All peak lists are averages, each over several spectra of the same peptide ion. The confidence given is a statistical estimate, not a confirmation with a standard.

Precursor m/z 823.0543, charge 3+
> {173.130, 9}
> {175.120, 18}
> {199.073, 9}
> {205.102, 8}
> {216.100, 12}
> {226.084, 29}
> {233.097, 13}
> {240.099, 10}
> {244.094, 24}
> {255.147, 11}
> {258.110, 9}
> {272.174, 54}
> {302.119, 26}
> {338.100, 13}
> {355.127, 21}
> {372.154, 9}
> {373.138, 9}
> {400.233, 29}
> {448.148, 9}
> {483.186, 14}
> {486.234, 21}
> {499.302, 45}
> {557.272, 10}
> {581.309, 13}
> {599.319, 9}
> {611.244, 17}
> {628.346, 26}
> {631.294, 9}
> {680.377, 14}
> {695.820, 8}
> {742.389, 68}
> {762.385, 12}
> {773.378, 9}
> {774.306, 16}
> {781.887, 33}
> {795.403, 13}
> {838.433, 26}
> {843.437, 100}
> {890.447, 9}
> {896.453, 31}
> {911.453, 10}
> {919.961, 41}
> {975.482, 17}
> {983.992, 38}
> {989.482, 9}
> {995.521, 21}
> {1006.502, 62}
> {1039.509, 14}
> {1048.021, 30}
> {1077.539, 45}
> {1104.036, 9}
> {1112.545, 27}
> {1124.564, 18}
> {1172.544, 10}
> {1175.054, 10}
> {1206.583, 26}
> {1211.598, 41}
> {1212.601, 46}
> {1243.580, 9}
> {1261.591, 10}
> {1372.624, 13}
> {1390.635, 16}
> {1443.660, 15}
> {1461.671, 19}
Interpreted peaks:
843.437 y7
742.389 y6
1006.502 y8
272.174 y2
1077.539 y9
499.302 y4
919.961 y15^2
983.992 y16^2
781.887 y13^2
1048.021 y17^2
400.233 y3
226.084 b2-18
1112.545 y18^2
838.433 y14^2
628.346 y5
1206.583 y10
244.094 b2
355.127 b3-18
486.234 int REAE
1461.671 b12
175.120 y1
975.482 y16-17^2
611.244 b5-18
1390.635 b11
774.306 b6-18
1443.660 b12-18
1039.509 y17-17^2
483.186 b4-18
1372.624 b11-18
216.100 a2
255.147 y2-17
911.453 y15-17^2
240.099 int EQ-18
1261.591 b10
1172.544 b9-18
773.378 y13-17^2
631.294 b10^2
372.154 int NEQ
373.138 b3
258.110 int EQ
1104.036 y18-17^2
1243.580 b10-18
989.482 y8-17
695.820 b11^2
Plausible peptides:
  ENEQQYIREAEAYTNEVQPR	99%
Modifications: none | Elemental formula: C104H159N31O39 | Protein match: Modulator of FtsH protease HflK (hflK, P0ABC7) | Location: 259-278 | Organism: Escherichia coli

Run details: The sample material stems from Escherichia coli. Precursors were fragmented using HCD.